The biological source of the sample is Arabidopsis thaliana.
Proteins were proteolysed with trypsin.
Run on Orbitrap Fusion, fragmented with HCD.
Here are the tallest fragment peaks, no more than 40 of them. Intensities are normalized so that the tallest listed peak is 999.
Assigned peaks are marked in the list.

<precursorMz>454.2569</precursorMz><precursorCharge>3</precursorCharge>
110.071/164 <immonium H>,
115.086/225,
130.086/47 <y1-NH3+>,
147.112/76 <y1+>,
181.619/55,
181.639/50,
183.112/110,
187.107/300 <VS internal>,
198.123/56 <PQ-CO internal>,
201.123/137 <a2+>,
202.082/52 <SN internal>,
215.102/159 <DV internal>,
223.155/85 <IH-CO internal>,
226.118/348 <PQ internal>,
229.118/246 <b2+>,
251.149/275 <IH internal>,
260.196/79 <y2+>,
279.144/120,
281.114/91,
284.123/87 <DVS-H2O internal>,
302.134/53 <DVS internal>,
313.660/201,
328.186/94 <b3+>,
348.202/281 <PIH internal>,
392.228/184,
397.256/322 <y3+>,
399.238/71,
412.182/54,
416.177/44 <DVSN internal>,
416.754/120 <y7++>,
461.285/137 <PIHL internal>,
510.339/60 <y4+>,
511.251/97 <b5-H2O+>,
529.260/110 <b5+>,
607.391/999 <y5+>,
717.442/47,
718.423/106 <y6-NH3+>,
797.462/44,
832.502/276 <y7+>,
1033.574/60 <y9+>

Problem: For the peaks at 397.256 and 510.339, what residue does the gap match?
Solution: The residue mass of leucine or isoleucine (L/I) is 113.084, which matches the gap of 113.083.

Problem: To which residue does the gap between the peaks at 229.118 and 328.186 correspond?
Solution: It works out to 99.068, which fits valine (V) (residue mass 99.068).

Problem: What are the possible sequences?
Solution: IDVSNPQPIHLK
Assignment confidence: almost certain

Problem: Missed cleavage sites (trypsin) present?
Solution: The peptide contains none.

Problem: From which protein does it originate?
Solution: (thale cress) hypothetical protein (AT9943_LOCUS14298, A0A7G2EWY5), residues 686 to 697; it is shared, with other genes numbering 6.

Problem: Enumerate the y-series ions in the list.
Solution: y1, y2, y3, y4, y5, y7 and y9.